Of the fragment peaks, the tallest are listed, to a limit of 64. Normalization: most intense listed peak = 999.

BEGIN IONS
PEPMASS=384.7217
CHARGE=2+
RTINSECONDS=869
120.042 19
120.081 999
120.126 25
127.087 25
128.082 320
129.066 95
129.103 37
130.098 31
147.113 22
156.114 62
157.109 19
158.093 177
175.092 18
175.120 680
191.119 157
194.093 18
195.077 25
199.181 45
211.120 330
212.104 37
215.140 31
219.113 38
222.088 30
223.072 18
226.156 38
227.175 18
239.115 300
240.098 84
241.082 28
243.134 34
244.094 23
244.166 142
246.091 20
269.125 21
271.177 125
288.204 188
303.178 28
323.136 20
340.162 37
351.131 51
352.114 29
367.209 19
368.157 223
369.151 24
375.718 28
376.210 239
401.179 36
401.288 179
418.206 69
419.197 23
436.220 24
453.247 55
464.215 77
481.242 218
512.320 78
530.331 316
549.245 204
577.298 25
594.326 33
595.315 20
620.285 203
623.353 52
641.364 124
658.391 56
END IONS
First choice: QPTPGLR
Match probability: 55%
Peak labels: {"y1-H2O": 157.109, "y1-NH3": 158.093, "y1": 175.120, "y2-NH3": 271.177, "y2": 288.204, "parent-H2O 2+": 375.718, "parent-NH3 2+": 376.210, "a5": 453.247, "b5-NH3": 464.215, "b5": 481.242, "b6-NH3": 577.298, "b6": 594.326, "y6-NH3": 623.353}

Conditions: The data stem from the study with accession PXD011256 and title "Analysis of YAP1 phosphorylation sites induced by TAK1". Sample: Homo sapiens. Sample details: strain: HEK293T; material: cells; genotype: Flag-YAP with HA-TAK1 kinase-dead overexpression; extract: anti-Flag immunoprecipitate (YAP). The digest was prepared with trypsin. Instrument = LTQ Orbitrap Elite; fragmentation = HCD.